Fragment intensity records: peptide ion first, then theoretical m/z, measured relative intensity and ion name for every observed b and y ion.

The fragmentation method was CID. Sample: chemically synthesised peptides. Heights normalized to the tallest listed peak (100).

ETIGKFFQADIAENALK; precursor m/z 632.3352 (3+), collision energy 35
231.10 2 b2
260.20 4 y2
323.18 1 y6^2
331.23 2 y3
379.72 9 y7^2
401.20 2 b4
412.22 4 b7^2
437.24 6 y8^2
445.28 10 y4
472.76 9 y9^2
476.25 3 b8^2
511.77 7 b9^2
529.30 4 b5
536.79 9 y10^2
569.28 15 b10^2
574.32 41 y5
610.32 9 y11^2
645.36 100 y6
661.34 6 b12^2
676.37 2 b6
683.85 2 y12^2
725.86 3 b13^2
747.90 3 y13^2
758.44 27 y7
776.41 26 y14^2
818.40 6 b15^2
823.43 2 b7
832.95 23 y15^2
873.47 28 y8
874.95 18 b16^2
944.50 19 y9
951.49 1 b8
1022.53 1 b9
1137.56 4 b10

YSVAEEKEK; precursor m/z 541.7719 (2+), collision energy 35
251.10 20 b2
276.16 5 y2
331.67 3 y5^2
350.17 5 b3
367.19 5 y6^2
404.25 15 y3
416.72 47 y7^2
421.21 6 b4
460.24 42 y8^2
468.72 6 b8^2
533.29 100 y4
550.25 3 b5
662.34 39 y5
679.29 6 b6
733.37 99 y6
807.39 4 b7
832.44 66 y7
919.47 18 y8
936.43 16 b8

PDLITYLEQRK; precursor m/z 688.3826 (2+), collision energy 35
213.09 15 b2
303.21 7 y2
326.17 39 b3
431.27 20 y3
439.26 11 b4
469.26 7 y7^2
525.80 4 y8^2
540.30 6 b5
560.32 22 y4
582.34 77 y9^2
615.33 10 b10^2
639.86 8 y10^2
673.40 29 y5
703.37 5 b6
816.45 5 b7
836.46 40 y6
937.51 100 y7
945.49 6 b8
1050.59 20 y8
1073.55 1 b9
1163.68 6 y9
1229.65 5 b10
1278.71 2 y10

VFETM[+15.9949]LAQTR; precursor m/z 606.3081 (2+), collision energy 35
175.12 3 y1
247.14 37 b2
276.17 42 y2
294.68 4 y5^2
368.19 2 y6^2
376.19 20 b3
404.23 82 y3
418.72 34 y7^2
475.26 86 y4
477.23 26 b4
483.24 34 y8^2
556.77 39 y9^2
588.35 100 y5
624.27 18 b5
735.38 29 y6
737.35 33 b6
808.39 50 b7
836.43 79 y7
936.45 37 b8
965.47 93 y8
1037.50 11 b9
1112.54 3 y9

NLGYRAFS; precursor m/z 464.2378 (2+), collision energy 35
228.13 34 b2
253.12 2 y2
285.16 5 b3
350.67 1 y6^2
407.22 8 y7^2
411.72 21 b7^2
448.22 5 b4
480.26 6 y4
604.32 1 b5
643.32 9 y5
675.36 3 b6
700.34 100 y6
822.43 5 b7

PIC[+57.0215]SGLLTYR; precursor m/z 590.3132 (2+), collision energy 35
211.14 11 b2
338.18 6 y2
371.17 15 b3
439.23 13 y3
458.21 5 b4
485.24 7 y8^2
515.23 2 b5
541.79 5 y9^2
552.31 14 y4
628.31 6 b6
665.40 5 y5
722.42 18 y6
741.40 5 b7
809.45 36 y7
842.44 2 b8
969.48 100 y8
1082.57 5 y9

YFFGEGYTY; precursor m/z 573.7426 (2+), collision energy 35
182.08 31 y1
283.13 37 y2
311.14 15 b2
446.19 10 y3
458.21 18 b3
503.21 52 y4
515.23 5 b4
632.26 8 y5
644.27 100 b5
689.28 21 y6
701.29 14 b6
836.35 11 y7
864.36 46 b7
965.40 87 b8
983.41 2 y8

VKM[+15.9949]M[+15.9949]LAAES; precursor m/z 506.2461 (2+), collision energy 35
228.17 3 b2
235.09 6 y2
306.13 5 y3
375.21 2 b3
377.17 6 y4
389.20 4 b7^2
453.72 100 b8^2
490.25 4 y5
522.24 2 b4
635.33 14 b5
706.36 20 b6
777.40 28 b7
784.32 5 y7
906.44 5 b8
912.42 2 y8

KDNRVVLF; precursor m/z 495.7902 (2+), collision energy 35
166.09 13 y1
244.13 6 b2
279.17 21 y2
307.17 2 b5^2
356.71 19 b6^2
374.23 1 y6^2
378.24 2 y3
413.25 100 b7^2
477.31 10 y4
514.27 4 b4
613.34 7 b5
712.41 31 b6
747.45 18 y6
825.49 19 b7
862.48 30 y7

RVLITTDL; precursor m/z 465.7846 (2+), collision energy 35
132.10 2 y1
247.13 36 y2
256.18 3 b2
292.20 4 b5^2
342.72 2 b6^2
348.18 23 y3
369.26 18 b3
400.24 38 b7^2
449.22 72 y4
482.34 100 b4
562.31 13 y5
583.39 46 b5
675.39 2 y6
684.44 53 b6
799.47 100 b7

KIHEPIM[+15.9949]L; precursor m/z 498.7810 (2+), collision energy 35
242.19 3 b2
279.14 19 y2
359.72 2 b6^2
379.25 19 b3
392.22 5 y3
433.23 100 b7^2
434.73 2 y7^2
489.27 56 y4
508.29 18 b4
605.34 1 b5
618.32 10 y5
718.42 28 b6
755.38 6 y6
865.46 2 b7
868.46 2 y7

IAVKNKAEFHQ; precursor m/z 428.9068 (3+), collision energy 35
147.08 11 y1
185.13 16 b2
284.14 5 y2
316.15 6 y5^2
327.72 4 b6^2
363.24 26 b7^2
380.19 6 y6^2
412.29 7 b4
437.21 2 y7^2
501.26 20 y8^2
526.33 2 b5
550.80 76 y9^2
560.25 10 y4
569.82 100 b10^2
586.31 47 y10^2
631.28 8 y5
654.43 5 b6
873.42 2 y7

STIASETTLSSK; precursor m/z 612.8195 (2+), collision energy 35
189.09 4 b2
234.14 12 y2
302.17 19 b3
321.18 46 y3
373.21 35 b4
434.26 19 y4
460.24 10 b5
518.78 59 y10^2
535.31 19 y5
569.30 1 y11^2
589.28 9 b6
636.36 34 y6
690.33 6 b7
765.40 29 y7
791.38 6 b8
852.43 100 y8
904.46 19 b9
923.47 91 y9
991.49 10 b10
1036.55 34 y10

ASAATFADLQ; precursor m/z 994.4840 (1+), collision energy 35
446.22 2 y4
549.27 7 b6
593.29 12 y5
620.30 9 b7
694.34 11 y6
735.33 35 b8
765.38 6 y7
836.41 5 y8
848.41 100 b9